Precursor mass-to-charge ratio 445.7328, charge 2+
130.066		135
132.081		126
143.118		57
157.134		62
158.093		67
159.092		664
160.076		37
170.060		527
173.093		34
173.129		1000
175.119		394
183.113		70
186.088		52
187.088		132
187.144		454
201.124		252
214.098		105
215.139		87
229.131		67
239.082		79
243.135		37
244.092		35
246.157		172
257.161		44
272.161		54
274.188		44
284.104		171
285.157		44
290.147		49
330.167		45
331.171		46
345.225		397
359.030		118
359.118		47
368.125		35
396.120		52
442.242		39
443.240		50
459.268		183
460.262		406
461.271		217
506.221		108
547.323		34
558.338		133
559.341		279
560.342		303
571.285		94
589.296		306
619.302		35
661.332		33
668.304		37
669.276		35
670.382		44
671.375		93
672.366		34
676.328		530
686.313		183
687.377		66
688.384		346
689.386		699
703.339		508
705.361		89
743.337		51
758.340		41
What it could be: {"TLGISEDR": "high"}
Chemical formula: C36H63N11O15 | Calculated monoisotopic mass: 889.4505 Da | Mass error: +0.6 ppm | Matched intensity: 17% | Bonds covered: 5 of 7 | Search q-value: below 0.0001 | Measured neutral mass: 889.451 Da
Peak labels: 158.093 -> y1-NH3, 175.119 -> y1, 187.144 -> a2, 215.139 -> b2, 272.161 -> b3, 290.147 -> y2, 506.221 -> y4, 619.302 -> y5, 676.328 -> y6

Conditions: The sample was obtained from Moorella thermoacetica ATCC 39073. Experimental condition: strain: ATCC 39073. Protein cleavage by trypsin. Instrument: Orbitrap Fusion Lumos (fragmentation by HCD).